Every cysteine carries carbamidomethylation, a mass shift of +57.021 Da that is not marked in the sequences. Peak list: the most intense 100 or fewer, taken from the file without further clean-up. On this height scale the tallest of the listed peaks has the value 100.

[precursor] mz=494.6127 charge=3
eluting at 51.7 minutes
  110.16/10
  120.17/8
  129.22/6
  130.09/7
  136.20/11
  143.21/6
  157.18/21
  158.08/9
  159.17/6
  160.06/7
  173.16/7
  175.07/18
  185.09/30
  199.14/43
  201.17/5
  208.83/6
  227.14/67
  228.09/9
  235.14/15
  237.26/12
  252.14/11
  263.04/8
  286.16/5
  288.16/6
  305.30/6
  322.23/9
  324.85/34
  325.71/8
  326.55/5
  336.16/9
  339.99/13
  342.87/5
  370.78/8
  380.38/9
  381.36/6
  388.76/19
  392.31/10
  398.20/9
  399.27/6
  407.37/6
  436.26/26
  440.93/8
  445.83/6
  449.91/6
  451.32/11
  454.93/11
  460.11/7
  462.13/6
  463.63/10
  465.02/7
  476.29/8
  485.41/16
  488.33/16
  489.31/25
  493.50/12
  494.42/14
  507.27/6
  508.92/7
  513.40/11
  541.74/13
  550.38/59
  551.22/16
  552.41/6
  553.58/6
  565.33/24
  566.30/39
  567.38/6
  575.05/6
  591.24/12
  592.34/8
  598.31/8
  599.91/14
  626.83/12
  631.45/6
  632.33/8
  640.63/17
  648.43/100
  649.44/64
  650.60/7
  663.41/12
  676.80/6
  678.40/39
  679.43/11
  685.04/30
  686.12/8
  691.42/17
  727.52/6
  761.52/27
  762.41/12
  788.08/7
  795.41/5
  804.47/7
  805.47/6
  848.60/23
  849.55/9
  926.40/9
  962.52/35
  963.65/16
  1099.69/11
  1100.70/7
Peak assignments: 110.16: imm(H) | 120.17: imm(F) | 157.18: a2 or y1-H2O | 175.07: y1 | 185.09: b2 | 322.23: y2 | 436.26: y3 | 550.38: y9++ | 565.33: y4 | 599.91: y10++ | 678.40: y5 | 679.43: y5 isotope | 685.04: y12++ | 691.42: b7 | 804.47: b8 | 848.60: y7 | 849.55: y7 isotope | 962.52: y8 | 963.65: y8 isotope | 1099.69: y9 | 1100.70: y9 isotope
Peptide candidates:
1. LAVVHNGIIENFR (prob. 0.99)
Modifications: none
Chemical formula: C67H108N20O18
Cleavages seen: 12 of 12
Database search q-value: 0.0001
Source protein: Glutamine--fructose-6-phosphate aminotransferase [isomerizing] (glmS, A0AAX3WDS7)
Residues: 93-105
Precursor neutral mass: 1480.816 Da

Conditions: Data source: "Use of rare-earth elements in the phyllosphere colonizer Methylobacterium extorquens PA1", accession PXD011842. Sample: Methylorubrum extorquens PA1. Sample details: strain: PA1; material: bacterial cells; setting: in planta (Arabidopsis thaliana phyllosphere). The protease used was trypsin. Instrument: Orbitrap Fusion, HCD. Fragment tolerance: 0.5 m/z.